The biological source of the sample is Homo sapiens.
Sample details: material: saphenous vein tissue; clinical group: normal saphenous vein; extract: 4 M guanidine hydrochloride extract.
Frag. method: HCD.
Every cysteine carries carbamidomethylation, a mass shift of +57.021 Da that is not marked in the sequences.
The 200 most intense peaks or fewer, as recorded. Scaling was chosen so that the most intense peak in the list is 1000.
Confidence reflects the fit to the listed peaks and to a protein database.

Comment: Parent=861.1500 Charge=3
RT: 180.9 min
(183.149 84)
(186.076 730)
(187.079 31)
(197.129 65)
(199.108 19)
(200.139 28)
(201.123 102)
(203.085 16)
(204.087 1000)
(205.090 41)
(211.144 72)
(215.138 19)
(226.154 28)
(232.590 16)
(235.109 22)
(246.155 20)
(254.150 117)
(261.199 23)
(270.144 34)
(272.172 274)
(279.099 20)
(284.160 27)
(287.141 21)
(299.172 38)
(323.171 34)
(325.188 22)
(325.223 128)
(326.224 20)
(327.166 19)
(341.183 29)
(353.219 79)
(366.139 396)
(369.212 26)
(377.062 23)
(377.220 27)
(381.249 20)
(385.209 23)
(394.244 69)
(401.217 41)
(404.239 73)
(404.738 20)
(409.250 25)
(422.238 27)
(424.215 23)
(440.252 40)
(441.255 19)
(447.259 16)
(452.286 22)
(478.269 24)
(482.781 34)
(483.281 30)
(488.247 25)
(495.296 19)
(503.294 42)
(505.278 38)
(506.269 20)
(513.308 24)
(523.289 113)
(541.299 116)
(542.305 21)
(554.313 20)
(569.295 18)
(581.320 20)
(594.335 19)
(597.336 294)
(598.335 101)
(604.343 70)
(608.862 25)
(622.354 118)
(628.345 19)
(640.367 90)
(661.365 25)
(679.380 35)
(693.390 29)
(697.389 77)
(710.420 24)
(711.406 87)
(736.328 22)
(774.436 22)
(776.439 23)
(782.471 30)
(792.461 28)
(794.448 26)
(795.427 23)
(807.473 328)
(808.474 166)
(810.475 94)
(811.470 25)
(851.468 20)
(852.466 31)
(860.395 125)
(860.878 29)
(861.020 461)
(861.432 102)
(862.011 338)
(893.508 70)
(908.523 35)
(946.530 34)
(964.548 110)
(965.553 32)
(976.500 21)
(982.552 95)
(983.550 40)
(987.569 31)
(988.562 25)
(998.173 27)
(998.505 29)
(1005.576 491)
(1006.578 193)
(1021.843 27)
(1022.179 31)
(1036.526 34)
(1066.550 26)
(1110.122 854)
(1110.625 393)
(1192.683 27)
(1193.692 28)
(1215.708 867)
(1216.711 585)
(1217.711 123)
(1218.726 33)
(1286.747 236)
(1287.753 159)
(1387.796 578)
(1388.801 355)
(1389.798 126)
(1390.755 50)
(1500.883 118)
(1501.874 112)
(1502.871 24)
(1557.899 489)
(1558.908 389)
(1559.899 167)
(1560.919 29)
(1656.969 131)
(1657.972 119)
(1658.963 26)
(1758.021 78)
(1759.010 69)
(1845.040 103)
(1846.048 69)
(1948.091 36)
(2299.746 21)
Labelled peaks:
272.172 → y2
401.217 → y3
597.336 → y5
299.172 → y5++
710.420 → y6
807.473 → y7
404.239 → y7++
908.523 → y8
1005.576 → y9
503.294 → y9++
1215.708 → y11
1286.747 → y12
1387.796 → y13
1500.883 → y14
1557.899 → y15
1656.969 → y16
1758.021 → y17
1845.040 → y18
369.212 → b7++
541.299 → b11++
693.390 → y6-NH3
987.569 → y9-H2O
183.149 → int(PL-CO)
197.129 → int(PV)
199.108 → int(PT)
201.123 → int(TV)
211.144 → int(PL)
215.138 → int(IT)
254.150 → int(VGP)
270.144 → int(TAP)
284.160 → int(PVS)
341.183 → int(GPVS)
353.219 → int(VGPV)
385.209 → int(PVST)
441.255 → int(QRVG)
404.738 → y7++ iso1
598.335 → y5 iso1
808.474 → y7 iso1
1006.578 → y9 iso1
1216.711 → y11 iso1
1217.711 → y11 iso2
1287.753 → y12 iso1
1388.801 → y13 iso1
1389.798 → y13 iso2
1501.874 → y14 iso1
1502.871 → y14 iso2
1558.908 → y15 iso1
1559.899 → y15 iso2
1657.972 → y16 iso1
1658.963 → y16 iso2
1759.010 → y17 iso1
1846.048 → y18 iso1
Peptide call: [+43.0058]-GQRVGPVSTVGITAPLPTPLPVEPR
Reliability: 0.99
Mods: carbamylation on the N-terminus
Formula: C115H193N33O34
Bonds covered: 15 of 24
Taxon: Homo sapiens
Measured neutral mass: 2580.428 Da
Order taken from the database: G1-V7, P15-L16, P21-V22, P24-R25